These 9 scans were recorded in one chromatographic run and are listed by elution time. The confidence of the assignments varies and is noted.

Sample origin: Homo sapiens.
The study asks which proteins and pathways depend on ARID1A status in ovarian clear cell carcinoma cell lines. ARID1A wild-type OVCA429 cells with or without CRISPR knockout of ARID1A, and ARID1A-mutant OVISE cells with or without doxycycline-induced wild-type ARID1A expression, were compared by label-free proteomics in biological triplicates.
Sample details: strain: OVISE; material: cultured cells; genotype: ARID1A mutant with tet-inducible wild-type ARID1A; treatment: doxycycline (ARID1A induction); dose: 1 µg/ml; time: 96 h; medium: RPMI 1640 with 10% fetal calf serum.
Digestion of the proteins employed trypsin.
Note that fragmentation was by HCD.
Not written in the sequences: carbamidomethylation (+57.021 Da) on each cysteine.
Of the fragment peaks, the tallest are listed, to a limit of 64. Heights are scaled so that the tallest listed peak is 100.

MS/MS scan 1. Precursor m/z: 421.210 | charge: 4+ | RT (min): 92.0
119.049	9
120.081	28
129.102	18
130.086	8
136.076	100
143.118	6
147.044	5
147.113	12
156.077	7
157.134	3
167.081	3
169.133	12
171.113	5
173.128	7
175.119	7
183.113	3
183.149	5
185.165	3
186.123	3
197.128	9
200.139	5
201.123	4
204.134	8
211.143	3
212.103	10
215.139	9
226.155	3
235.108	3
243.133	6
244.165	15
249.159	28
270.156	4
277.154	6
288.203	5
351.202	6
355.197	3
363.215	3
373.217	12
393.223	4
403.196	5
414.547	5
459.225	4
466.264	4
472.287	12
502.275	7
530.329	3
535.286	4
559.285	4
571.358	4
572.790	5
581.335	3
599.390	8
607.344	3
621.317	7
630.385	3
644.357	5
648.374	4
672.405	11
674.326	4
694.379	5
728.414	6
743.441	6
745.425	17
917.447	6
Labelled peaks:
120.081	Imm-F
129.102	y1-18
130.086	y1-17
136.076	Imm-Y
147.113	y1
186.123	y2-18
204.134	y2
212.103	internal PN
249.159	a2
277.154	b2
351.202	y3
414.547	y11^3+
459.225	y8^2+
572.790	y10^2+
621.317	y11^2+
674.326	y6
917.447	y8
Proposed sequence: YLYPNIDKDHAFGK at M+1 - 0.80; else YLYPN[+0.9840]IDKDHAFGK - 0.10
A deamidated peptide is hard to tell from a heavier isotope of the unmodified one.

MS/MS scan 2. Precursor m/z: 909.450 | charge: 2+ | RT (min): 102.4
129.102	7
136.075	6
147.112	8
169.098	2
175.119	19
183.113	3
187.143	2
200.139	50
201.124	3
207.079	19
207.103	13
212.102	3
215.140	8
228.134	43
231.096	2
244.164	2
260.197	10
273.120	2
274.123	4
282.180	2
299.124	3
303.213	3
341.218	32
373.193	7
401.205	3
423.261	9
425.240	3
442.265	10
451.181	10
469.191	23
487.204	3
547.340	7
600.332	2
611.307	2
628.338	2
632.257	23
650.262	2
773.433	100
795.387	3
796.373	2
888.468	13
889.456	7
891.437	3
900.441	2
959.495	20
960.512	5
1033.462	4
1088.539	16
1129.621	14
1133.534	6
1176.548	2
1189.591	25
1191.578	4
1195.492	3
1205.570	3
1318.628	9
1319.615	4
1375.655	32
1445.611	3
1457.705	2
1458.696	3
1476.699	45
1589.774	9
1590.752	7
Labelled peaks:
175.119	y1
187.143	internal LT-28
200.139	a2
215.140	internal LT
228.134	b2
231.096	internal ET
303.213	y2
341.218	b3
401.205	internal LTGE
425.240	b4-17
442.265	b4
547.340	y4
611.307	b6-17
773.433	y6
795.387	y14^2+
888.468	y7
900.441	prec-17^2+
959.495	y8
1088.539	y9
1189.591	y10
1318.628	y11
1375.655	y12
1458.696	y13-18
1476.699	y13
1589.774	y14
Proposed sequence: NLLTGETEADPEMIKR at M+1 - 0.90
Order not shown by the fragments: N1-L2, P11-E12, M13-I14

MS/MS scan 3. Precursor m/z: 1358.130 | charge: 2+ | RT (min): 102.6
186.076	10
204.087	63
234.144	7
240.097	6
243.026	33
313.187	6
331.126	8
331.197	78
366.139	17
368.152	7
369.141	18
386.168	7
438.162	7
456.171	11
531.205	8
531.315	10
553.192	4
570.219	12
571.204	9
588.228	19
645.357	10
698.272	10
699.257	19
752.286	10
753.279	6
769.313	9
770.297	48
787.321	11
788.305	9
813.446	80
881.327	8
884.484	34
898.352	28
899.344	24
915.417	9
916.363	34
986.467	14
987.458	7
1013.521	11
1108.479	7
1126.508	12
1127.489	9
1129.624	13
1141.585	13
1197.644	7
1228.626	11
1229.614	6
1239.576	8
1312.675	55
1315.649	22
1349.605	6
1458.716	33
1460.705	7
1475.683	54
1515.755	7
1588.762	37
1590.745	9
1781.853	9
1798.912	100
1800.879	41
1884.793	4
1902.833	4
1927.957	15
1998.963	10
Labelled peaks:
234.144	y2
240.097	b3-17
313.187	y3-18
331.126	internal SDQ
331.197	y3
368.152	b4-18
369.141	b4-17
386.168	b4
456.171	b5-17
531.315	y5
570.219	b6-18
571.204	b6-17
588.228	b6
645.357	y6
698.272	b7-18
699.257	b7-17
769.313	b8-18
770.297	b8-17
787.321	b8
813.446	y8
884.484	y9
898.352	b9-18
899.344	b9-17
916.363	b9
1013.521	y10
1108.479	b11-18
1126.508	b11
1141.585	y12
1228.626	y13
1239.576	b12
1315.649	y14
1475.683	y15
1588.762	y16
1798.912	y18
1884.793	b19-17
1927.957	y19
1998.963	y20
Proposed sequence: QGAESDQAEPIICSSGAEAPANSLPSK at M+1 - 0.90
Order not shown by the fragments: Q1-E4, S5-D6, P10-I11, G16-A17, P20-A21, S23-L24, S26-K27

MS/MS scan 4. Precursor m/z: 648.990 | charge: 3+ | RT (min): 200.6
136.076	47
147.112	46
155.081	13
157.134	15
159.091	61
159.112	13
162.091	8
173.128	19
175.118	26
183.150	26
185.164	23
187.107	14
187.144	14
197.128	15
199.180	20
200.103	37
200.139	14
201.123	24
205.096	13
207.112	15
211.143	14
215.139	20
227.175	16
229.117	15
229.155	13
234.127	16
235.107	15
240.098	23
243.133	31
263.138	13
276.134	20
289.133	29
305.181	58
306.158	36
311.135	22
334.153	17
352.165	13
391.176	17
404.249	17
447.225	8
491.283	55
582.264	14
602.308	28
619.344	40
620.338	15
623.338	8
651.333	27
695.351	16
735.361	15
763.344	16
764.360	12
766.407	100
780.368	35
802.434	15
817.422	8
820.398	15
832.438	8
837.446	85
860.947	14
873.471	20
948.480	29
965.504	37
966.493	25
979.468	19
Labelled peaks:
147.112	y1
159.091	Imm-W
159.112	internal SV-28
187.107	internal SV
200.103	internal AQ
205.096	internal FG
215.139	internal LE-28
243.133	internal LE
276.134	internal FQ
305.181	y3
306.158	a2
334.153	b2
352.165	internal FGF
391.176	b3
404.249	y4
447.225	internal GFLE
491.283	y5
602.308	y6-17
619.344	y6
651.333	b5
695.351	y13-17^2+
766.407	y7
780.368	b6
837.446	y8
948.480	y9-17
965.504	y9
979.468	b8
Proposed sequence: WFGFLEAQQAFQSVGTK at M+1 - 0.80; else WFGFLEAQQ[+0.9840]AFQSVGTK - 0.05; else something unlisted - 0.15

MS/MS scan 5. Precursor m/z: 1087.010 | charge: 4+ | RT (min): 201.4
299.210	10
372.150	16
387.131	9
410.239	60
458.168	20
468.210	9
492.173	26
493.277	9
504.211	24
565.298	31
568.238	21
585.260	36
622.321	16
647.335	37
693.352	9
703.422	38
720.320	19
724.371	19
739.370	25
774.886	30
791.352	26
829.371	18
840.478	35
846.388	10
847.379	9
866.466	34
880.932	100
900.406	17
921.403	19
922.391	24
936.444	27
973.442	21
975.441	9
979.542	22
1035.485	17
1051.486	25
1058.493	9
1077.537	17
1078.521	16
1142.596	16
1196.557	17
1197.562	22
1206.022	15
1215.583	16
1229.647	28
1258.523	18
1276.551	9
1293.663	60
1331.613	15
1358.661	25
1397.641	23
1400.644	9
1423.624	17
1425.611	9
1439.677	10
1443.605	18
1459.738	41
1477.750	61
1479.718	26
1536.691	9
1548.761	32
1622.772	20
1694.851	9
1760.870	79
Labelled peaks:
372.150	b4
410.239	internal PALQ
468.210	internal PDAPS
492.173	internal FDND
493.277	y4
504.211	internal PQYD
568.238	b6-17
585.260	b6
622.321	internal PALQPD
647.335	y12^2+
703.422	y6
739.370	y14^2+
774.886	y15^2+
840.478	y7
880.932	y17^2+
936.444	y18-17^2+
973.442	b9
1258.523	b12-18
1276.551	b12
1293.663	y12
1423.624	b13
1459.738	y14-18
1477.750	y14
1536.691	b14
1548.761	y15
1760.870	y17
Proposed sequence: ANGEVNPQYDSTFLFDNDFPALQPDAPSPGPSDHPLFQAK at M+1 - 0.75; else ANGEVNPQYDSTFLFDN[+0.9840]DFPALQPDAPSPGPSDHPLFQAK - 0.10; else something unlisted - 0.15

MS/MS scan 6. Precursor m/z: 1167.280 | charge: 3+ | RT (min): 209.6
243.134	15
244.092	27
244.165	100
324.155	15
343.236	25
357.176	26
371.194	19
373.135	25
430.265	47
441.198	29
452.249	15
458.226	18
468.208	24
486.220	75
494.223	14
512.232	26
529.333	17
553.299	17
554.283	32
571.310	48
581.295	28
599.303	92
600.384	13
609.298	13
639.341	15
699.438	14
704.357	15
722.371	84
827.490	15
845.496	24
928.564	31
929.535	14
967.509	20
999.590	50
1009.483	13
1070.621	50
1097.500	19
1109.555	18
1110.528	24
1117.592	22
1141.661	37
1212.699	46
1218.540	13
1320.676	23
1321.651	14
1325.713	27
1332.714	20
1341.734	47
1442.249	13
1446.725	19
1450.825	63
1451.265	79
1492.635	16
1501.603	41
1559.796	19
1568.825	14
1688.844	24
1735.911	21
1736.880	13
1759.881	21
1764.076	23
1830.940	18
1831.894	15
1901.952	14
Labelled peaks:
243.134	internal EL
244.092	b3
244.165	y2
324.155	internal PPE
343.236	y3
357.176	internal NLE
373.135	b4
430.265	y4
458.226	a5
468.208	b5-18
486.220	b5
512.232	internal PPEST
529.333	y5
571.310	a6
581.295	b6-18
599.303	b6
699.438	y7
827.490	y8
999.590	y10
1009.483	b10
1070.621	y11
1110.528	b11
1141.661	y12
1212.699	y13
1320.676	b13
1341.734	y14
1442.249	y29-18^2+
1451.265	y29^2+
Proposed sequence: GGEELLPPESTPIPAN[+0.9840]LSQNLEAAAATQVAVSVPK - 0.40; else GGEELLPPESTPIPANLSQN[+0.9840]LEAAAATQVAVSVPK - 0.25; else GGEELLPPESTPIPANLSQ[+0.9840]NLEAAAATQVAVSVPK - 0.25
The fragments leave the site open.

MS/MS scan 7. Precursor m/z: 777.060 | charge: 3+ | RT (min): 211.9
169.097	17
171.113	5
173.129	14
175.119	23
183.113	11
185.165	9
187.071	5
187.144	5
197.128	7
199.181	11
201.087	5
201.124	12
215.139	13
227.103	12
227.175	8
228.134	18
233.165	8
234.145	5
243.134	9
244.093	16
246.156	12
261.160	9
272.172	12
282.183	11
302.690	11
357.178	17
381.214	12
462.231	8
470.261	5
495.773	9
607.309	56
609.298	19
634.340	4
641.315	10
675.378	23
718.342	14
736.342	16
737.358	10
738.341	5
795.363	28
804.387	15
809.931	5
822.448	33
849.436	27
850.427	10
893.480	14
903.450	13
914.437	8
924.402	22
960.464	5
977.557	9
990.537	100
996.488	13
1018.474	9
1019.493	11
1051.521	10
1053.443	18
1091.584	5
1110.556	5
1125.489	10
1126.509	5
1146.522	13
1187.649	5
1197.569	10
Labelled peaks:
169.097	b2-18
175.119	y1
246.156	y2
282.183	b3-18
495.773	y9^2+
675.378	y6
822.448	y7
893.480	y8
990.537	y9
1091.584	y10
1187.649	y11-17
Proposed sequence: VSLFQNCFELTPAFSQLTAR - 0.90
Order not shown by the fragments: V1-L10, S15-T18

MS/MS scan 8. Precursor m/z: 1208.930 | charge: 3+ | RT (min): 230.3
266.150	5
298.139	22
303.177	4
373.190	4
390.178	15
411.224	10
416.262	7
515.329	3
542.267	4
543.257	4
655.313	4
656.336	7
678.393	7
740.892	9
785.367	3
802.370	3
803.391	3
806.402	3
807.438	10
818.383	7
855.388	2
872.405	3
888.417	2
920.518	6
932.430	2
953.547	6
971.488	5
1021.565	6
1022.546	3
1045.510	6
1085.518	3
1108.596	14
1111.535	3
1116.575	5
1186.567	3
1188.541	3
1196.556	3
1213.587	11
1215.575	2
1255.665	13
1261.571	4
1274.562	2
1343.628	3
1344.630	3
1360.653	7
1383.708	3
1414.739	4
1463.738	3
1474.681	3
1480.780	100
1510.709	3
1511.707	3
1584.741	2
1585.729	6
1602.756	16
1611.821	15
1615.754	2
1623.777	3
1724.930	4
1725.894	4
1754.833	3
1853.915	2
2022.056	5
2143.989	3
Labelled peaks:
266.150	internal PPA
298.139	internal PAE
303.177	y2
390.178	b3
411.224	internal PAEL
416.262	y3
515.329	y4
542.267	internal PAELM
543.257	internal PPAYGG
655.313	b6
678.393	y5
740.892	y12^2+
806.402	y13^2+
807.438	y6
818.383	b7
920.518	y7
932.430	b9
1021.565	y8
1045.510	b10
1108.596	y9
1255.665	y10
1261.571	b12
1343.628	b13-17
1344.630	b13-17 isotope
1360.653	b13
1383.708	y11
1463.738	y12-17
1474.681	b14
1480.780	y12
1584.741	b15-18
1585.729	b15-17
1602.756	b15
1611.821	y13
2022.056	y17
2143.989	b20
Proposed sequence: NQFPPAYGGISEVNQPAELMPQFSTIEYVIQR at M+1 - 0.90
Order not shown by the fragments: N1-F3, P4-A6, S11-E12, P16-L19, Q31-R32

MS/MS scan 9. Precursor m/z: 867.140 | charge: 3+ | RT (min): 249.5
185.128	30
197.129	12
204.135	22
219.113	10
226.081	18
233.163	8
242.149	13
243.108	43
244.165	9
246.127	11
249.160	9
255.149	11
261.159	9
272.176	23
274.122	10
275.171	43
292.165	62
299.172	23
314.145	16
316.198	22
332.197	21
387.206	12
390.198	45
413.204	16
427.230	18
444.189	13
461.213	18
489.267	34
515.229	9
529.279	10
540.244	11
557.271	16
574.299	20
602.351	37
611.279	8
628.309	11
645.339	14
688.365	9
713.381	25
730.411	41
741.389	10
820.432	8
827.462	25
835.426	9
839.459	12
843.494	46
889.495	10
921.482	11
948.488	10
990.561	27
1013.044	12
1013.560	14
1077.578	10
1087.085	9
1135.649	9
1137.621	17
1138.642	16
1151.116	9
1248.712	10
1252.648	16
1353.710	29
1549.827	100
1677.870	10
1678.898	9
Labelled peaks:
185.128	b2
197.129	internal PV
204.135	y2
219.113	internal FA
233.163	internal FL-28
242.149	internal LQ
243.108	internal NQ
261.159	internal FL
275.171	y3
292.165	internal YK
299.172	b3
314.145	internal ANQ
332.197	internal FAI
390.198	y4
413.204	internal PVTD
427.230	b4
461.213	internal ANQF
489.267	y5
557.271	b5-17
574.299	b5
602.351	y6
628.309	b6-17
645.339	b6
713.381	y7-17
730.411	y7
741.389	b7-17
839.459	y15^2+
843.494	y8
921.482	b8
990.561	y9
1077.578	y19-18^2+
1137.621	y10
1252.648	y11
1353.710	y12
1549.827	y14
Proposed sequence: LANQFAIYKPVTDFFLQLVDAGK at M+1 - 0.90
Order not shown by the fragments: L1-A2, I7-Y8, P10-V11, G22-K23